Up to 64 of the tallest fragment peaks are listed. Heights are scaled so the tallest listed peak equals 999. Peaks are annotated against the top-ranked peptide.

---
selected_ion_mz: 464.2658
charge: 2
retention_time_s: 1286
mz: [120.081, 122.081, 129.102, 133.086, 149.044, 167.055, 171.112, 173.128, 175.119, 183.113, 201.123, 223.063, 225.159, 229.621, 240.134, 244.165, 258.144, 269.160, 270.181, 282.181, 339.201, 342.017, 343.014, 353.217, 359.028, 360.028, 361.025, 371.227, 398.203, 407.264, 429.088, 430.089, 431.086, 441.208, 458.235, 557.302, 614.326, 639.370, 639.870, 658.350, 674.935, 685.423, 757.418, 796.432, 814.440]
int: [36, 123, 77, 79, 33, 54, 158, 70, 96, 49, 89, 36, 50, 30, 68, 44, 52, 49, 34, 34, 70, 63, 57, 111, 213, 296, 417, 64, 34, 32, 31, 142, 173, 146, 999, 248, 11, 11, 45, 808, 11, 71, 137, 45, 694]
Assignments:
175.119,y1
458.235,y4
229.621,y4²⁺
557.302,y5
658.350,y6
757.418,y7
814.440,y8
171.112,b2
270.181,b3
371.227,b4
441.208,y4-NH3
796.432,y8-H2O
353.217,b4-H2O
173.128,VT-CO internal
183.113,VT-H2O internal
201.123,VT internal
240.134,GVT-H2O internal
258.144,GVT internal
First choice: IGVTVPGER
Assignment confidence: almost certain
Modifications: none
Formula: C40H70N12O13
Precursor error: -1.6 ppm
Matched intensity: 63%
Bond coverage: 6 of 8
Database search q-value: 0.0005

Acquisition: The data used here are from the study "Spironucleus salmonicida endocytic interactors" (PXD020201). The sample analysed here came from Spironucleus salmonicida. The study looks at the endocytic system of Giardia lamblia and related metamonads, including clathrin heavy chain (CHC) and light chain across lineages. For Spironucleus salmonicida, HA-tagged CHC interactors were identified by native (non-cross-linked) co-immunoprecipitation, with co-IPs from non-transgenic wild-type parasites as controls. Sample conditions: extract: native anti-HA co-immunoprecipitation eluate. The sample was digested using trypsin. The mass spectrometer was Orbitrap Fusion Lumos.